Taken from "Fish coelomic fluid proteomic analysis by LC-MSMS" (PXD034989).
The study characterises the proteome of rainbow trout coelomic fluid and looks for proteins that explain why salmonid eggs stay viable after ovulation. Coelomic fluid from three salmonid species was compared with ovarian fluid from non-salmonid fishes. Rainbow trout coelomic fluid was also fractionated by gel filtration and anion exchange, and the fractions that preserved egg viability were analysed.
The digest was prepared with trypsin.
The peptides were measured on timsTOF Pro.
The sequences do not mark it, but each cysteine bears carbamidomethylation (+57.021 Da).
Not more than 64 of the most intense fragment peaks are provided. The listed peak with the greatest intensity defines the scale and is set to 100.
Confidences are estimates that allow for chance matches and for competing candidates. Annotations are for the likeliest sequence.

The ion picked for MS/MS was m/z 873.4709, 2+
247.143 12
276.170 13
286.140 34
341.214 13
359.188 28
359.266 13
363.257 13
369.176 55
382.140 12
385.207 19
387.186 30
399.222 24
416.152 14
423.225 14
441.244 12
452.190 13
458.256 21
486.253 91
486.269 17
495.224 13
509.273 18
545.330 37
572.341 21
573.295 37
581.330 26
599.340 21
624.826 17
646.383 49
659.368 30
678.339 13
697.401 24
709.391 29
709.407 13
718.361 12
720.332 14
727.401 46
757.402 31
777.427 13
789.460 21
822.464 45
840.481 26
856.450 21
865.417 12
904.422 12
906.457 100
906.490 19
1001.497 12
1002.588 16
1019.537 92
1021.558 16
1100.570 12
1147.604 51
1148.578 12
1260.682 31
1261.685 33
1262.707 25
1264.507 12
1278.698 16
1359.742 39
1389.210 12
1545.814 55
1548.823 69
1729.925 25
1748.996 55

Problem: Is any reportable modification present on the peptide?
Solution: Modifications to report: none.

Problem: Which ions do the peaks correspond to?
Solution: 286.140 int VGE; 359.266 y3; 369.176 b4-H2O; 385.207 int VGEV; 387.186 b4; 399.222 int GEVL; 458.256 a5; 486.253 b5; 545.330 y5; 581.330 b6-H2O; 599.340 b6; 646.383 y6; 709.391 b7-H2O; 727.401 b7; 757.402 y7-H2O; 822.464 b8-H2O; 840.481 b8; 906.457 y8; 1019.537 y9; 1100.570 b10; 1147.604 y10; 1260.682 y11; 1261.685 y11 13C; 1359.742 y12; 1545.814 y14

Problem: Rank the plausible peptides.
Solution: TVGEVLQLMETGEVLK - almost certain, 99%

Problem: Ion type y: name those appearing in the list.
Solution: y3, y5, y6, y8, y9, y10, y11, y12 and y14.